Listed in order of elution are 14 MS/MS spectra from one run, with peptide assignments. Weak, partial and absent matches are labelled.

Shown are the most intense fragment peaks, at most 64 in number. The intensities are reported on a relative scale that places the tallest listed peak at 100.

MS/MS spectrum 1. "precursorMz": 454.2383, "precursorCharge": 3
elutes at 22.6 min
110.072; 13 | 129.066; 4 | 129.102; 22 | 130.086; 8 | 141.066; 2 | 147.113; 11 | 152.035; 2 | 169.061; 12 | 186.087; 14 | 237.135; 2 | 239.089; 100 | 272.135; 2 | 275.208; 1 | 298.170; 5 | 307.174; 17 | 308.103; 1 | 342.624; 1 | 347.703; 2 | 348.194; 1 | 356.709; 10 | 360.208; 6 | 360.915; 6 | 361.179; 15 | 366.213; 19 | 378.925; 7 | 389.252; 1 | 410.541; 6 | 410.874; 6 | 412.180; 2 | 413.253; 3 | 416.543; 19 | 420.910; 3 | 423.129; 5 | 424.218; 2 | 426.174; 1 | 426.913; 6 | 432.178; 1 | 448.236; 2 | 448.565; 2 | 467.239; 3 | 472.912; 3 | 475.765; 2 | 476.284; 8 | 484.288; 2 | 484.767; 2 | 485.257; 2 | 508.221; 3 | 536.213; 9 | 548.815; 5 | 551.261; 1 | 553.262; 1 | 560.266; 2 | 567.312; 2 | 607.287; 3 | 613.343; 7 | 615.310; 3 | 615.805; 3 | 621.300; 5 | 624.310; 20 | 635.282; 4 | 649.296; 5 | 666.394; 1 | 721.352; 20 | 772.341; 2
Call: LC(+47.98)RDLVHSNKK, 0.90
Calculated monoisotopic mass: 1359.6929 Da
Precursor mass error: +0.1 ppm
Bonds covered: 9 of 10
Marked peaks: imm H (110.072) | y1-H2O (129.102) | y1-NH3 (130.086) | y1 (147.113) | y2 (275.208) | y5-H2O²⁺ (298.170) | y5²⁺ (307.174) | y6-H2O²⁺ (347.703) | y6-NH3²⁺ (348.194) | y6²⁺ (356.709) | y9³⁺ (366.213) | y3 (389.252) | y7²⁺ (413.253) | y10³⁺ (416.543) | internal C(+47.98)RD (423.129) | precursor-H2O³⁺ (448.236) | precursor-NH3³⁺ (448.565) | internal HSNK (467.239) | y4 (476.284) | internal RDLV (484.288) | a4 (508.221) | b4 (536.213) | y9²⁺ (548.815) | y5 (613.343) | y10-H2O²⁺ (615.310) | y10-NH3²⁺ (615.805) | a5 (621.300) | y10²⁺ (624.310) | b5 (649.296)

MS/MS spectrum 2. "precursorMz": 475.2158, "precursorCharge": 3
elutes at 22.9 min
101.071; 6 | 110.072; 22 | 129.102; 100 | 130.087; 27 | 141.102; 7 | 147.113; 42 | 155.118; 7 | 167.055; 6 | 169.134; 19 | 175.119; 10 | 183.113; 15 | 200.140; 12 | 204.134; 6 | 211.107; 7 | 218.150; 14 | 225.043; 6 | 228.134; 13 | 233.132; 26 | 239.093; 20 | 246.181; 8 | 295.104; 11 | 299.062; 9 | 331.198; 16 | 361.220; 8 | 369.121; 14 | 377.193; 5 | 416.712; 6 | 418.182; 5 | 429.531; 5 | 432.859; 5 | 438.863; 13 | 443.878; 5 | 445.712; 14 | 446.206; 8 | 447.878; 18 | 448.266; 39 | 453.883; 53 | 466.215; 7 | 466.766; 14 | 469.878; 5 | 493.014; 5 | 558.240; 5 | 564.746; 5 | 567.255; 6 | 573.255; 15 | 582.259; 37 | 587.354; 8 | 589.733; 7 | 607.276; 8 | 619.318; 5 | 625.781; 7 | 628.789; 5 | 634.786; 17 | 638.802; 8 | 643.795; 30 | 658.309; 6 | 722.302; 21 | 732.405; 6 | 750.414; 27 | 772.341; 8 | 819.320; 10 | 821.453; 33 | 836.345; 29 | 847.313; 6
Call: M(+15.99)IASDSHRPEVK with a calcium ion in place of two protons (+37.947 Da) (unlocalised), 0.40
Marked peaks: imm H (110.072) | y1-H2O (129.102) | y1-NH3 (130.087) | y1 (147.113) | a2 (233.132) | y2 (246.181) | y7²⁺ (445.712) | precursor-CH4SO³⁺ (453.883) | y10-H2O²⁺ (573.255) | y10²⁺ (582.259) | b10²⁺ (589.733) | y11²⁺ (638.802)

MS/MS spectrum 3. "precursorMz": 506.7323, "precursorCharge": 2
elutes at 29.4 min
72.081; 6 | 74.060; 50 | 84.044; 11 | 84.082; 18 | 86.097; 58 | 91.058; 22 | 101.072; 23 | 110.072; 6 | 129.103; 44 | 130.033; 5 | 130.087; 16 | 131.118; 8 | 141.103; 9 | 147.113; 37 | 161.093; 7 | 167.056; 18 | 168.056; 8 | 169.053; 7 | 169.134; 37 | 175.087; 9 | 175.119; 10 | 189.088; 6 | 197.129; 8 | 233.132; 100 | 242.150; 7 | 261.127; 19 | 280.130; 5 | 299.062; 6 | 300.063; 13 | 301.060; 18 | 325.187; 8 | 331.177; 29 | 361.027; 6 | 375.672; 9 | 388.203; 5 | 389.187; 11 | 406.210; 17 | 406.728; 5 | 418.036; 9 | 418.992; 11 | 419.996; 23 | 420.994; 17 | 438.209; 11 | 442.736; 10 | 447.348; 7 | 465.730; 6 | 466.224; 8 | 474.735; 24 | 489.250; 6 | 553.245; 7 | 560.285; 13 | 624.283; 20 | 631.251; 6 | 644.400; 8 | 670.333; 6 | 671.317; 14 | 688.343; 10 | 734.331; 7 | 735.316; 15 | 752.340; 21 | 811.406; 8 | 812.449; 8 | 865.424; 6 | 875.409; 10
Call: M(+15.99)LQAMGW(+31.99)K, 0.55; or M(+15.99)LQAM(+31.99)GWK, 0.35
Marked peaks, assuming the first: imm Q-NH3 (84.044) | imm K-NH3 (84.082) | imm L/I (86.097) | imm Q (101.072) | y1-H2O (129.103) | y1-NH3 (130.087) | y1 (147.113) | b2-CH4SO (197.129) | a2 (233.132) | b2 (261.127) | b3-CH4SO (325.187) | b3 (389.187) | precursor-CH4SO²⁺ (474.735) | y4 (553.245) | y5 (624.283) | y6-NH3 (735.316) | y6 (752.340) | y7 (865.424)

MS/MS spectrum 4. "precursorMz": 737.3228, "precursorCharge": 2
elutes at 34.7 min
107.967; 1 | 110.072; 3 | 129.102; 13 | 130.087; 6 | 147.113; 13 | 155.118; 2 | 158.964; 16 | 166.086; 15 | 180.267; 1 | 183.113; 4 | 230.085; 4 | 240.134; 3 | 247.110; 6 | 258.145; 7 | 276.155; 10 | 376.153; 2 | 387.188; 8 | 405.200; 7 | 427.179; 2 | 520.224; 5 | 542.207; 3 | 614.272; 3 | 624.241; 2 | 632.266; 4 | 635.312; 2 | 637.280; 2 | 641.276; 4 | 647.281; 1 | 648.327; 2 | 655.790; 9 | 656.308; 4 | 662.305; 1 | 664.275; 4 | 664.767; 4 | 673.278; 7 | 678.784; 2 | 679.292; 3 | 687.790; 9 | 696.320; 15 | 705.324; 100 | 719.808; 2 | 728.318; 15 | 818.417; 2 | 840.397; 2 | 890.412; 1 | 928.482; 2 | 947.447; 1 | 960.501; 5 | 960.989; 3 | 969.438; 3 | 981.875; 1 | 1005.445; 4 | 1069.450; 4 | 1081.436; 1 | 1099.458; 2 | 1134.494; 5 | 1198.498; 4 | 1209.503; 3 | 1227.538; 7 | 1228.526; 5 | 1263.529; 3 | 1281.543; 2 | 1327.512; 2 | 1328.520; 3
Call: VM(+15.99)EEEGLKDEEK, carrying a sodium ion in place of a proton (+21.982 Da) at an undetermined site, 0.90
Marked peaks: y1-H2O (129.102) | y1-NH3 (130.087) | y1 (147.113) | b2-CH4SO (183.113) | b2 (247.110) | y2-H2O (258.145) | y2 (276.155) | b3 (376.153) | y3-H2O (387.188) | y3 (405.200) | y4 (520.224) | y10²⁺ (614.272) | y5 (648.327) | y11-CH4SO²⁺ (655.790) | b11²⁺ (664.275) | y11-H2O²⁺ (678.784) | y11-H2O²⁺ iso1 (679.292) | y11²⁺ (687.790) | precursor-CH4SO²⁺ (705.324) | precursor-H2O²⁺ (728.318) | y7 (818.417) | y8 (969.438) | b9-CH4SO (1005.445) | b9 (1069.450) | b10-CH4SO (1134.494) | b10 (1198.498) | y10-H2O (1209.503) | y10 (1227.538) | b11-CH4SO (1263.529) | b11 (1327.512) | b11 iso1 (1328.520)

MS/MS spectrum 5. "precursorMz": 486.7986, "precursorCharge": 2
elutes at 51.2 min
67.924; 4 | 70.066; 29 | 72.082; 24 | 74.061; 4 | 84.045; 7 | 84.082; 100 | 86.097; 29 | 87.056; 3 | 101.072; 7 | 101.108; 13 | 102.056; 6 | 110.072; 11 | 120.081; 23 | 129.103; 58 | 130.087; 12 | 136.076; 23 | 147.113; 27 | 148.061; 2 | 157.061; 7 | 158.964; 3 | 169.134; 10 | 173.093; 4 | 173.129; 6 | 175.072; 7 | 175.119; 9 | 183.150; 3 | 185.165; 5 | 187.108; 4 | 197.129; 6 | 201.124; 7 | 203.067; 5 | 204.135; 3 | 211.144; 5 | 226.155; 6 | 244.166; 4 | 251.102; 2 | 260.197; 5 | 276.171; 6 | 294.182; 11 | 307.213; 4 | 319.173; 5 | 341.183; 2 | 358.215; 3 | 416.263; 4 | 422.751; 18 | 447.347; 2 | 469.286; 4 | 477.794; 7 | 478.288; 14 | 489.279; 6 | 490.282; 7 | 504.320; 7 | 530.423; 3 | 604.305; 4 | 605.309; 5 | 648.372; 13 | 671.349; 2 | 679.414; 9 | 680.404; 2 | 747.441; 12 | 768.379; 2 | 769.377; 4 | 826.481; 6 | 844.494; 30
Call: KPVGSPLFK, 0.99
Calculated monoisotopic mass: 971.5804 Da
Precursor mass error: +2.3 ppm
Bonds covered: 6 of 8
Peptide ends: one end was not made by the enzyme
Marked peaks: imm P (70.066) | imm V (72.082) | imm K-NH3 (84.082) | imm L/I (86.097) | a1 (101.108) | imm F (120.081) | y1-H2O (129.103) | y1-NH3 (130.087) | y1 (147.113) | internal PV-CO (169.134) | internal PL-CO (183.150) | internal PV (197.129) | internal PL (211.144) | b2 (226.155) | y2-H2O (276.171) | y2 (294.182) | b3-H2O (307.213) | internal PVGS (341.183) | internal PLF (358.215) | y8²⁺ (422.751) | precursor-H2O²⁺ (477.794) | precursor-NH3²⁺ (478.288) | y4 (504.320) | y6 (648.372) | b7 (679.414) | y7 (747.441) | b8 (826.481) | y8 (844.494)

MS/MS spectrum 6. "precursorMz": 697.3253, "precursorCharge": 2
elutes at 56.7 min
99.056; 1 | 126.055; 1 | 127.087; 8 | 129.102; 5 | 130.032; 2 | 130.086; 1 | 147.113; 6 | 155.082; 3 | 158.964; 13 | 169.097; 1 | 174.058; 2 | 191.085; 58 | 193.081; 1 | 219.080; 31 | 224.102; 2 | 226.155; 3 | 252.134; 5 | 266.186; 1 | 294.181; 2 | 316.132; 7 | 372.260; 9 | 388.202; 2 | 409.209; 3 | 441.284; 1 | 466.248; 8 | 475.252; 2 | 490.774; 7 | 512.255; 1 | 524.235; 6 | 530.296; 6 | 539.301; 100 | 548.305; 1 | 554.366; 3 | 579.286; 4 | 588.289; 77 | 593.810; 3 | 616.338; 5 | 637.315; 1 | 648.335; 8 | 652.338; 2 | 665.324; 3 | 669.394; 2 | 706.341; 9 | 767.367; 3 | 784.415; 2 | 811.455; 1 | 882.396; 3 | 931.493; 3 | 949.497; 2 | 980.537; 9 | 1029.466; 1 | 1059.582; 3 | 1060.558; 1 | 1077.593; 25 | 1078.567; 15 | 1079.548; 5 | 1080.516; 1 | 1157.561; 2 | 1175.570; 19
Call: M(+15.99)APPVDDLS(+79.97)PKK, 0.98
Calculated monoisotopic mass: 1392.6360 Da
Precursor mass error: +0.0 ppm
Bonds covered: 7 of 11
Marked peaks: y1-H2O (129.102) | y1-NH3 (130.086) | y1 (147.113) | b2-CH4SO (155.082) | internal AP (169.097) | a2 (191.085) | b2 (219.080) | internal PK (226.155) | b3-CH4SO (252.134) | internal PPV (294.181) | b3 (316.132) | y3 (372.260) | internal PPVD (409.209) | y4-H3PO4 (441.284) | y9-H3PO4²⁺ (490.774) | b5 (512.255) | internal PPVDD (524.235) | y10-H3PO4²⁺ (539.301) | y5-H3PO4 (554.366) | y10-H2O²⁺ (579.286) | y10²⁺ (588.289) | internal PPVDDL (637.315) | precursor-H3PO4²⁺ (648.335) | y5 (652.338) | precursor-CH4SO²⁺ (665.324) | y6-H3PO4 (669.394) | y6 (767.367) | y7-H3PO4 (784.415) | y7 (882.396) | y9-H3PO4 (980.537) | y10-H3PO4 (1077.593) | y10-H2O (1157.561) | y10 (1175.570)

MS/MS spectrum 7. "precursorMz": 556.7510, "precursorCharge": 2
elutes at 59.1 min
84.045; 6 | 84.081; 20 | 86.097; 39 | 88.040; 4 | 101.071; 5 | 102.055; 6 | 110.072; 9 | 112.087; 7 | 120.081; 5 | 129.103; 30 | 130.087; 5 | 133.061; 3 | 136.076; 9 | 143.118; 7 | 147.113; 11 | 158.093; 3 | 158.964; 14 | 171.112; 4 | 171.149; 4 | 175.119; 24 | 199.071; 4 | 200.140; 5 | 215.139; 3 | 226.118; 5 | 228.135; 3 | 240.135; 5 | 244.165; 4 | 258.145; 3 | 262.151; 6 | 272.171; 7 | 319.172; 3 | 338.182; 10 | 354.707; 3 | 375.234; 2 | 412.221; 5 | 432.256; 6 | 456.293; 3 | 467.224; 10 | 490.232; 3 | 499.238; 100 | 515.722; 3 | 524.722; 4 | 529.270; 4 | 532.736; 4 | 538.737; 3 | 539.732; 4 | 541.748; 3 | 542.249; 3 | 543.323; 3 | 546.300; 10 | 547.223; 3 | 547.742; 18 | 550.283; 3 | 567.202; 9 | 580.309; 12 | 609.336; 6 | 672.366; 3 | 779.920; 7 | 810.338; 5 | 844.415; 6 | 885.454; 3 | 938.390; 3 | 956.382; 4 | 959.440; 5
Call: DGLGSDNIGSR and a sodium ion in place of a proton (+21.982 Da), position not fixed by the fragments, 0.90
Marked peaks: imm L/I (86.097) | a1 (88.040) | imm R-NH3 (112.087) | internal GL-CO (143.118) | y1-NH3 (158.093) | internal GL (171.112) | y1 (175.119) | internal NI-CO (200.140) | internal NI (228.135) | a3 (258.145) | y2 (262.151) | y3 (319.172) | y4 (432.256) | y10-H2O²⁺ (490.232) | y10²⁺ (499.238) | y5-NH3 (529.270) | y5 (546.300) | precursor-H2O²⁺ (547.742) | b6 (567.202) | y8-NH3 (810.338) | b10 (938.390)

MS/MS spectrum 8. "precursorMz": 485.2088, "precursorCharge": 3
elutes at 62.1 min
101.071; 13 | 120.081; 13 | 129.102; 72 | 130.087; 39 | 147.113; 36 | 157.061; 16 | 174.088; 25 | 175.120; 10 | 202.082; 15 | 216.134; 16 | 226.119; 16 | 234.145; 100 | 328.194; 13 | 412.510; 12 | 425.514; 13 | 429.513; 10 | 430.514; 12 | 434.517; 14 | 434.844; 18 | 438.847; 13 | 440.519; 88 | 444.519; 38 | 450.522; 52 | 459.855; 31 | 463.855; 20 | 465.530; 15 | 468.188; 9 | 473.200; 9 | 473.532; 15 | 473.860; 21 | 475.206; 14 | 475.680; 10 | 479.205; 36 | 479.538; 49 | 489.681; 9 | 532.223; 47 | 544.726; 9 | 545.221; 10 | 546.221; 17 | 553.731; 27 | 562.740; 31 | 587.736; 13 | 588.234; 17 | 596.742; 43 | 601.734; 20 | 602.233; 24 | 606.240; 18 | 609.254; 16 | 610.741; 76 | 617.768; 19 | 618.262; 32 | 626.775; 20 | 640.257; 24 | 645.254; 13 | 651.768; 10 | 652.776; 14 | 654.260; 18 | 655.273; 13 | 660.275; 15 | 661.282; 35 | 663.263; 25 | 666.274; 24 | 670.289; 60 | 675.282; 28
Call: NSQSSSVSYLESK and a calcium ion in place of two protons (+37.947 Da), position not fixed by the fragments, 0.40
Marked peaks: imm Q (101.071) | y1-H2O (129.102) | y1-NH3 (130.087) | y1 (147.113) | a2 (174.088) | b2 (202.082) | y2-H2O (216.134) | y2 (234.145) | precursor-H2O³⁺ (479.205) | precursor-NH3³⁺ (479.538) | y10²⁺ (562.740) | y11-H2O²⁺ (617.768) | y11-NH3²⁺ (618.262) | y11²⁺ (626.775) | y12-H2O²⁺ (661.282) | y12²⁺ (670.289)

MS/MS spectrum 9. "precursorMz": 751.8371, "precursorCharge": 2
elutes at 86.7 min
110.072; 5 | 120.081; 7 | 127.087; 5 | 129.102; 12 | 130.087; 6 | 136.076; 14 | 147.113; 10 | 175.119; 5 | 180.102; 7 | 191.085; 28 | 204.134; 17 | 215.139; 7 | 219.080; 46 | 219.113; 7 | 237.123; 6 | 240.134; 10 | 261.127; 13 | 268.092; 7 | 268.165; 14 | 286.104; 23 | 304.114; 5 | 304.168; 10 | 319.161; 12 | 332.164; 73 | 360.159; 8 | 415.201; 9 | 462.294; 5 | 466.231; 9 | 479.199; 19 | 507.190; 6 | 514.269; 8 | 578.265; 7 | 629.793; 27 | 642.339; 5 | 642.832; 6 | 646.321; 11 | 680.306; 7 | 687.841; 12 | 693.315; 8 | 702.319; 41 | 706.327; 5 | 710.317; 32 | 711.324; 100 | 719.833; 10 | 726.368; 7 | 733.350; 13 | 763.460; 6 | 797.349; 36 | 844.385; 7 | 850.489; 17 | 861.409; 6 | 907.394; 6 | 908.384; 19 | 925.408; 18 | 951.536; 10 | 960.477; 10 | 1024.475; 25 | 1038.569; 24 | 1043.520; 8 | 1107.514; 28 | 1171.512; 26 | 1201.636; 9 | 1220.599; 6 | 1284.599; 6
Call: MAIM(+31.99)VQSPM(+15.99)FDGK, 0.85
Calculated monoisotopic mass: 1501.6615 Da
Precursor mass error: -1.2 ppm
Bonds covered: 8 of 12
Marked peaks: imm F (120.081) | y1-H2O (129.102) | y1-NH3 (130.087) | y1 (147.113) | y2 (204.134) | y3 (319.161) | y4 (466.231) | b4 (479.199) | internal PM(+15.99)FD (507.190) | b5 (578.265) | y6-CH4SO (646.321) | b6 (706.327) | y6 (710.317) | precursor-CH4SO²⁺ (719.833) | y7-CH4SO (733.350) | y7 (797.349) | y8-CH4SO (861.409) | y8-H2O (907.394) | y8-NH3 (908.384) | y8 (925.408) | y9-CH4SO (960.477) | y9 (1024.475)

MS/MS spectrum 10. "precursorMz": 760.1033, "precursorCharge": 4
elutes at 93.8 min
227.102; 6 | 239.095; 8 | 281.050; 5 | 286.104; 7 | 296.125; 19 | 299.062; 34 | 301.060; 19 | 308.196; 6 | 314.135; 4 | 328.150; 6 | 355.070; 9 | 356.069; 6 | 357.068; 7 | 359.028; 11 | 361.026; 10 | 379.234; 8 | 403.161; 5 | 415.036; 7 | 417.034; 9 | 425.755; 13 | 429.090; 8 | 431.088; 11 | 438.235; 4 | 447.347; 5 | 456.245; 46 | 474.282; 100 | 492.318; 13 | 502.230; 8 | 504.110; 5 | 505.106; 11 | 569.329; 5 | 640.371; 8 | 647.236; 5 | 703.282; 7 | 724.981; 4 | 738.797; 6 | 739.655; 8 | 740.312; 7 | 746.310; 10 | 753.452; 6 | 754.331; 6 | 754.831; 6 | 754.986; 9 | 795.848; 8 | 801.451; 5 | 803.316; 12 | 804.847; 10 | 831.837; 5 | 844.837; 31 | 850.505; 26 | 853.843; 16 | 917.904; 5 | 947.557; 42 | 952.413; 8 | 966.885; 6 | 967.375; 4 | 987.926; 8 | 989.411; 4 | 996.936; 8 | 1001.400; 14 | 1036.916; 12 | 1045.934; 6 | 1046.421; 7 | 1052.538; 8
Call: RQHS(+79.97)AC(+45.99)ASTSHIAETPESAPPIALPPDK, 0.30; or RQHSAC(+45.99)ASTS(+79.97)HIAETPESAPPIALPPDK, 0.25; or RQHSAC(+45.99)AS(+79.97)TSHIAETPESAPPIALPPDK, 0.25
Marked peaks, assuming the first: internal PE (227.102) | internal PES-H2O (296.125) | internal PPI (308.196) | internal PES (314.135) | internal ETP (328.150) | internal APPI (379.234) | y8²⁺ (425.755) | y4-H2O (438.235) | y4 (456.245) | y9²⁺ (474.282) | internal PPIAL (492.318) | y5 (569.329) | y6 (640.371) | b12²⁺ (703.282) | b13²⁺ (738.797) | y7 (753.452) | b14-H3PO4²⁺ (754.331) | b14-H3PO4²⁺ iso1 (754.831) | b14²⁺ (803.316) | b15-H3PO4²⁺ (804.847) | b15-H2O²⁺ (844.837) | y8 (850.505) | b15²⁺ (853.843) | b17-H3PO4²⁺ (917.904) | y9 (947.557) | b17²⁺ (966.885) | b19-H3PO4²⁺ (996.936) | b18-H2O²⁺ (1001.400) | b19-H2O²⁺ (1036.916) | b19²⁺ (1045.934)

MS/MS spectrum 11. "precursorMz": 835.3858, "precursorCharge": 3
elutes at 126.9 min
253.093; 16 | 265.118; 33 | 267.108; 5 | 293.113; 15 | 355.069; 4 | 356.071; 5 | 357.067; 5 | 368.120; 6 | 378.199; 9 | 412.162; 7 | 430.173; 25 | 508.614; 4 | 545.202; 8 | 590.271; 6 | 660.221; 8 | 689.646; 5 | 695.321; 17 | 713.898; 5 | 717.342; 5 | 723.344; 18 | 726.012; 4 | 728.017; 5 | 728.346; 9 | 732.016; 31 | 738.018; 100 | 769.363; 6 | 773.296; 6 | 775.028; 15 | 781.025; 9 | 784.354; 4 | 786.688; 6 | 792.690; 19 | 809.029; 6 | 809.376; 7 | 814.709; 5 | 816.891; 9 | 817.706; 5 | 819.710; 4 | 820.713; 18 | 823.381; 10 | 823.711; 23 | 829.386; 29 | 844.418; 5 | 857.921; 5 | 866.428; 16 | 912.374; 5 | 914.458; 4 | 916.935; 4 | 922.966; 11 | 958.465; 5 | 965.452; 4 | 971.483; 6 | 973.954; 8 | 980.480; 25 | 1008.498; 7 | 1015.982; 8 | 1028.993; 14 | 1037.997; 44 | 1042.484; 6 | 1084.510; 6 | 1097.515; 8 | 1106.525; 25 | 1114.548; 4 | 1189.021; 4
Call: not identified

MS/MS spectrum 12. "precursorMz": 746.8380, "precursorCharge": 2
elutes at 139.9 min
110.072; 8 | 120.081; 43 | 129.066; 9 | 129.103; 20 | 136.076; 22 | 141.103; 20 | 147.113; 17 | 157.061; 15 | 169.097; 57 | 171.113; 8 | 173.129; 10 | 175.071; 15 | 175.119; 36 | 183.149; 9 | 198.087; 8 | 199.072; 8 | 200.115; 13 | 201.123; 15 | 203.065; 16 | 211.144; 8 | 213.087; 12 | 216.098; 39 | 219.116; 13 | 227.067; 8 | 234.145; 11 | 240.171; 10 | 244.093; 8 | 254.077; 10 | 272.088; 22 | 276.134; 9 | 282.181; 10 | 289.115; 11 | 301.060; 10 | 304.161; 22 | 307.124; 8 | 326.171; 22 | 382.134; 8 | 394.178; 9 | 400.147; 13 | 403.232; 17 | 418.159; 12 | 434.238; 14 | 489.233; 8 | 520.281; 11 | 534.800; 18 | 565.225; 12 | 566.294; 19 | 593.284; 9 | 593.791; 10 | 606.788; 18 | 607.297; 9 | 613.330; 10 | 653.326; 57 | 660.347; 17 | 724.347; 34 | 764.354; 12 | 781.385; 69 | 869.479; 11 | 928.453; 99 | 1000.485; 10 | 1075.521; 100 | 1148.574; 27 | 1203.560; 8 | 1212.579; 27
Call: N(+0.98)SSQFFQSYVER, 0.99
Calculated monoisotopic mass: 1491.6630 Da
Precursor mass error: -1.1 ppm
Bonds covered: 9 of 11
Marked peaks: imm F (120.081) | imm Y (136.076) | a2 (175.071) | y1 (175.119) | internal SQ-H2O (198.087) | b2 (203.065) | internal SQ (216.098) | b3-H2O (272.088) | internal QF (276.134) | y2 (304.161) | b4-H2O (400.147) | y3 (403.232) | b4 (418.159) | b5 (565.225) | y4 (566.294) | y9-H2O²⁺ (593.284) | y9-H2O²⁺ iso1 (593.791) | y5 (653.326) | y6-NH3 (764.354) | y6 (781.385) | y7 (928.453) | y8 (1075.521)

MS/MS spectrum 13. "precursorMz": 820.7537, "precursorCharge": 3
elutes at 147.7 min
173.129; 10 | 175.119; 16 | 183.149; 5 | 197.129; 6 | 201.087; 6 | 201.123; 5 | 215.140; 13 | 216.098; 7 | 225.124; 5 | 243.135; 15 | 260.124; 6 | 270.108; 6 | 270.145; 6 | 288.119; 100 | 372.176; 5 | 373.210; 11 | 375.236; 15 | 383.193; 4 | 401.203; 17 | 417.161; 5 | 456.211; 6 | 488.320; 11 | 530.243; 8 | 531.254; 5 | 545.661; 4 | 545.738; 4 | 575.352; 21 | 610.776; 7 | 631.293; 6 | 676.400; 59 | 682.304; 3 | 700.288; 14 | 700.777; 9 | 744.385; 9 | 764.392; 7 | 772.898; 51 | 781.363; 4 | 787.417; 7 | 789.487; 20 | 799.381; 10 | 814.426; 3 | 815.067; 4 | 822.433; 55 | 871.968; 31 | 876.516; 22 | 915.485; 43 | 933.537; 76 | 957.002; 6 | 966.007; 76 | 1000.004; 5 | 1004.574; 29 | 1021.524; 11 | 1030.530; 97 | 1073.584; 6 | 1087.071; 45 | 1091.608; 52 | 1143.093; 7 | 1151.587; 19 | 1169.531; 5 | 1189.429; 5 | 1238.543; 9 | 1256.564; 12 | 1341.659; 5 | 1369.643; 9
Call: none found

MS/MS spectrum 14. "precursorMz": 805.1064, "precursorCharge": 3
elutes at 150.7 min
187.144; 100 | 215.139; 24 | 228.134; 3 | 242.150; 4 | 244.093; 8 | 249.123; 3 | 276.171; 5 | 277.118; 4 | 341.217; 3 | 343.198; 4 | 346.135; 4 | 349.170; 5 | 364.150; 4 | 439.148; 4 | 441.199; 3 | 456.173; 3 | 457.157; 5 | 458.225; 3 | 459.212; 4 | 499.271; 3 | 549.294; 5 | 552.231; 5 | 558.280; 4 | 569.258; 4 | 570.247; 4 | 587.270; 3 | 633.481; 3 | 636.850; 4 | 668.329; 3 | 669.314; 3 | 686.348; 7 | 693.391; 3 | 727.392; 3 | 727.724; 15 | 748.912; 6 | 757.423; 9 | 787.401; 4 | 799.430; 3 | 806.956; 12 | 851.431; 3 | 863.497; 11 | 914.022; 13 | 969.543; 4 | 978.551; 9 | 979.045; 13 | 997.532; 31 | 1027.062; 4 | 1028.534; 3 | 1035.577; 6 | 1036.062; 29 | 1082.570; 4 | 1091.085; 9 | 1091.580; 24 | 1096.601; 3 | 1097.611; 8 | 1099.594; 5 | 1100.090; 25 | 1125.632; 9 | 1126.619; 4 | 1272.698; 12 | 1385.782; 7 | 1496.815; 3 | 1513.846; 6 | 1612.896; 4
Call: TLQDQ(+0.98)TLVQIFKPLTHSLSDK, 0.99
Calculated monoisotopic mass: 2412.2900 Da
Precursor mass error: +3.0 ppm
Bonds covered: 15 of 20
Marked peaks: a2 (187.144) | b2 (215.139) | internal VQ (228.134) | internal LQ (242.150) | internal QD (244.093) | internal FK (276.171) | internal LVQ (341.217) | b3 (343.198) | y3 (349.170) | b4-NH3 (441.199) | b4 (458.225) | internal DQ(+0.98)TL (459.212) | y9²⁺ (499.271) | y5 (549.294) | b5-H2O (569.258) | b5-NH3 (570.247) | b5 (587.270) | y11²⁺ (636.850) | y6-H2O (668.329) | y6-NH3 (669.314) | y6 (686.348) | y12²⁺ (693.391) | b13-NH3²⁺ (748.912) | b13²⁺ (757.423) | y7 (787.401) | precursor-NH3³⁺ (799.430) | y14²⁺ (806.956) | y15²⁺ (863.497) | y16²⁺ (914.022) | y17-H2O²⁺ (969.543) | y17²⁺ (978.551) | y17²⁺ iso1 (979.045) | y9 (997.532) | y18-H2O²⁺ (1027.062) | b9 (1028.534) | y18²⁺ (1036.062) | y19-H2O²⁺ (1091.085) | y19-NH3²⁺ (1091.580) | y19²⁺ (1100.090) | y10 (1125.632) | y11 (1272.698) | y12 (1385.782) | b13-NH3 (1496.815) | b13 (1513.846) | y14 (1612.896)

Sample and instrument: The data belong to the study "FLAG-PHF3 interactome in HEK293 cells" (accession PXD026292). Derived from Homo sapiens. Experimental condition: strain: HEK293T; material: cells (anti-FLAG immunoprecipitate); time: 48 h after transfection. Proteins were subjected to digestion with trypsin. Fragment spectra were generated by HCD and measured on Q Exactive.